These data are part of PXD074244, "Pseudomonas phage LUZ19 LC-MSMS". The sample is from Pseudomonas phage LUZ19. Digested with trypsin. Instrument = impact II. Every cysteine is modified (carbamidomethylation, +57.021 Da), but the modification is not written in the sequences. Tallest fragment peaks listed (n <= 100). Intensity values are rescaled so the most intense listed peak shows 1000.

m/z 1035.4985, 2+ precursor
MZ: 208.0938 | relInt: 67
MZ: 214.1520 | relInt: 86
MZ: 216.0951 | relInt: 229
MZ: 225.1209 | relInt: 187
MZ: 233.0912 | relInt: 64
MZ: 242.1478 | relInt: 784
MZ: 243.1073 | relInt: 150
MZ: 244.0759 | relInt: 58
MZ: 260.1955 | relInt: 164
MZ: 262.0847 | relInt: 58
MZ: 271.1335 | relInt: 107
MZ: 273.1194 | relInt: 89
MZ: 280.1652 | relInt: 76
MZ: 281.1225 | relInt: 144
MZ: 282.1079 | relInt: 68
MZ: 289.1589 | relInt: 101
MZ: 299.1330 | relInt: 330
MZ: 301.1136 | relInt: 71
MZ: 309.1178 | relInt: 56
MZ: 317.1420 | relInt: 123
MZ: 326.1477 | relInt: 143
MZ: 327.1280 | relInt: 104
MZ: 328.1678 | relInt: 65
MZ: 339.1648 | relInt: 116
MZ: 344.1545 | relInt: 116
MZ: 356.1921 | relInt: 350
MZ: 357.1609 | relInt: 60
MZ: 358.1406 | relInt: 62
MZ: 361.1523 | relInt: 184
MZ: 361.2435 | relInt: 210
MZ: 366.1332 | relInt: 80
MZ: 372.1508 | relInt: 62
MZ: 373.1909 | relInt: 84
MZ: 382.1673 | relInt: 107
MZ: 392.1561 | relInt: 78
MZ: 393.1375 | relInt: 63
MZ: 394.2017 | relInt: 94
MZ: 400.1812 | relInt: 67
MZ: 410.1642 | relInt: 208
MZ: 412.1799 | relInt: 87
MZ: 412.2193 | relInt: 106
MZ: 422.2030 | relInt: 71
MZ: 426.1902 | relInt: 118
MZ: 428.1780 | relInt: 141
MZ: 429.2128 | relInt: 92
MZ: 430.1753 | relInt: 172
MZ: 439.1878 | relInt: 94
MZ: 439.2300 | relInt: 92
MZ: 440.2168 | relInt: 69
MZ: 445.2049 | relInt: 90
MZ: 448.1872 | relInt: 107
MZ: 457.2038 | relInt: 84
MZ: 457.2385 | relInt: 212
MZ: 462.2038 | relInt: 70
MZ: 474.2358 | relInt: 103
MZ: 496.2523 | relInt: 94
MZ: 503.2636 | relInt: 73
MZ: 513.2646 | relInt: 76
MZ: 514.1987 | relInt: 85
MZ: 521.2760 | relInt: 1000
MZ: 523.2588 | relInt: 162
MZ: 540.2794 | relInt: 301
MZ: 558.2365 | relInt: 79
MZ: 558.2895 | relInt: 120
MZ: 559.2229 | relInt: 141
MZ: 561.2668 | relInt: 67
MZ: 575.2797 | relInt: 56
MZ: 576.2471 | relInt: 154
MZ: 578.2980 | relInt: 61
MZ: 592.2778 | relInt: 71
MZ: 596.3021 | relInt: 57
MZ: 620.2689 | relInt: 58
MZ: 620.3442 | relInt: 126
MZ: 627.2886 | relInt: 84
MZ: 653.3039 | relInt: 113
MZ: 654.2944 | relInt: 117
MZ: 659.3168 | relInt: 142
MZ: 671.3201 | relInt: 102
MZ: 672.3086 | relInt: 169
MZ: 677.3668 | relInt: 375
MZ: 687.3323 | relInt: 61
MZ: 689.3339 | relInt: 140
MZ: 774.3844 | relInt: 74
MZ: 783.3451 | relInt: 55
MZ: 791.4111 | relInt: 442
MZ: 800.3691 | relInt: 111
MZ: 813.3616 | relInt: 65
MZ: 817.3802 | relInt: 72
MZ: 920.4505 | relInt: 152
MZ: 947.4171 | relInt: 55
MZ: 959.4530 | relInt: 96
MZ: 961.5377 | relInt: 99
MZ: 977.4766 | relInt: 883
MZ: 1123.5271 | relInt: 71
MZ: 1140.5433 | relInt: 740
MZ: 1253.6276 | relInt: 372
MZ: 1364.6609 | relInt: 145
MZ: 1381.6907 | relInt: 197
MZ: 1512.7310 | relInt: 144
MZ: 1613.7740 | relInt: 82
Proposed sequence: LQNTTMQLYGENGVCTLK
Conf.: 99%
Lower-ranked matches: none
Modifications: only the fixed ones
Formula: C87H144N24O30S2
Matched intensity: 64%
Backbone bonds with an ion: 15 of 17
Source protein: Phage particle protein (gp38, A9J7C7)
Protein positions: 218-235
Species: Pseudomonas phage
Precursor neutral mass: 2068.982 Da
Stretches of unproven order: L1-Q2, L17-K18
Annotated peaks:
260.20: y2
361.24: y3
521.28: y4
620.34: y5
677.37: y6
791.41: y7
920.45: y8
977.48: y9
1140.54: y10
1253.63: y11
1381.69: y12
1512.73: y13
1613.77: y14
242.15: b2
356.19: b3
457.24: b4
558.29: b5
689.33: b6
817.38: b7
503.26: y4-H2O
774.38: y7-NH3
959.45: y9-H2O
1123.53: y10-NH3
1364.66: y12-NH3
225.12: b2-NH3
339.16: b3-NH3
439.23: b4-H2O
440.22: b4-NH3
540.28: b5-H2O
671.32: b6-H2O
672.31: b6-NH3
800.37: b7-NH3
214.15: a2
243.11: int. QN
244.08: int. CT-H2O
262.08: int. CT
301.11: int. GEN
326.15: int. QNT-H2O
344.15: int. QNT
361.15: int. TMQ
373.19: int. MQL
400.18: int. ENGV
445.20: int. QNTT
448.19: int. NTTM
462.20: int. TTMQ
474.24: int. TMQL